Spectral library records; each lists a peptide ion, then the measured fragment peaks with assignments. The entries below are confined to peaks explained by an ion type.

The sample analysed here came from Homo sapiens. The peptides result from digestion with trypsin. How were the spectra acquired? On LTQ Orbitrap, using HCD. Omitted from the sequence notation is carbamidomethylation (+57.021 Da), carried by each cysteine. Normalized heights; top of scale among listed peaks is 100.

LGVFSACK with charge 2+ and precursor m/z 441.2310
m/z 768.374 intensiteit 100 <y7>
m/z 612.284 intensiteit 96 <y5>
m/z 465.215 intensiteit 64 <y4>
m/z 307.145 intensiteit 54 <y2>
m/z 129.103 intensiteit 26 <y1-H2O>
m/z 120.081 intensiteit 25 <immonium F>
m/z 711.349 intensiteit 23 <y6>
m/z 171.113 intensiteit 22 <b2>
m/z 378.182 intensiteit 19 <y3>
m/z 594.272 intensiteit 14 <y5-H2O>
m/z 147.114 intensiteit 10 <y1>
m/z 143.118 intensiteit 9 <a2>
m/z 133.043 intensiteit 7 <immonium C(cam)>
Chance of being right: 99%

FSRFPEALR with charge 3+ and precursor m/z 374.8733
m/z 120.081 intensiteit 100 <immonium F>
m/z 175.119 intensiteit 23 <y1>
m/z 359.240 intensiteit 21 <y3>
m/z 585.335 intensiteit 19 <y5>
m/z 391.209 intensiteit 18 <b3>
m/z 479.267 intensiteit 12 <y8-H2O^2>
m/z 538.279 intensiteit 9 <b4>
m/z 732.403 intensiteit 9 <y6>
m/z 363.214 intensiteit 8 <a3>
m/z 470.271 intensiteit 6 <y4-H2O>
m/z 510.285 intensiteit 6 <a4>
m/z 288.203 intensiteit 6 <y2>
m/z 244.140 intensiteit 6 <internal SR>
m/z 158.092 intensiteit 6 <y1-NH3>
m/z 444.756 intensiteit 5 <y7^2>
m/z 293.172 intensiteit 5 <y5^2>
m/z 271.176 intensiteit 4 <y2-NH3>
m/z 435.754 intensiteit 3 <y7-H2O^2>
m/z 342.213 intensiteit 2 <y3-NH3>
m/z 207.112 intensiteit 2 <a2>
m/z 112.087 intensiteit 2 <immonium R-NH3>
Chance of being right: 99%

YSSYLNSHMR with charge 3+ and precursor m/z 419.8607
m/z 136.076 intensiteit 100 <immonium Y>
m/z 223.109 intensiteit 29 <a2>
m/z 644.297 intensiteit 29 <y5>
m/z 757.383 intensiteit 23 <y6>
m/z 175.120 intensiteit 16 <y1>
m/z 512.240 intensiteit 13 <y4-H2O>
m/z 530.258 intensiteit 11 <y4>
m/z 251.104 intensiteit 10 <b2>
m/z 110.072 intensiteit 9 <immonium H>
m/z 306.163 intensiteit 8 <y2>
m/z 320.126 intensiteit 6 <b3-H2O>
m/z 920.448 intensiteit 6 <y7>
m/z 627.274 intensiteit 5 <y5-NH3>
Chance of being right: 99%

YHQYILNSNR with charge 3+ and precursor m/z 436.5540
m/z 490.238 intensiteit 100 <y4>
m/z 429.189 intensiteit 61 <b3>
m/z 603.322 intensiteit 61 <y5>
m/z 592.253 intensiteit 52 <b4>
m/z 301.130 intensiteit 41 <b2>
m/z 705.337 intensiteit 24 <b5>
m/z 586.296 intensiteit 23 <y5-NH3>
m/z 473.211 intensiteit 22 <y4-NH3>
m/z 136.076 intensiteit 20 <immonium Y>
m/z 175.119 intensiteit 20 <y1>
m/z 376.195 intensiteit 20 <y3>
m/z 564.257 intensiteit 11 <a4>
m/z 110.071 intensiteit 6 <immonium H>
m/z 158.093 intensiteit 5 <y1-NH3>
m/z 273.133 intensiteit 5 <a2>
m/z 405.215 intensiteit 5 <internal QYI>
Chance of being right: 99%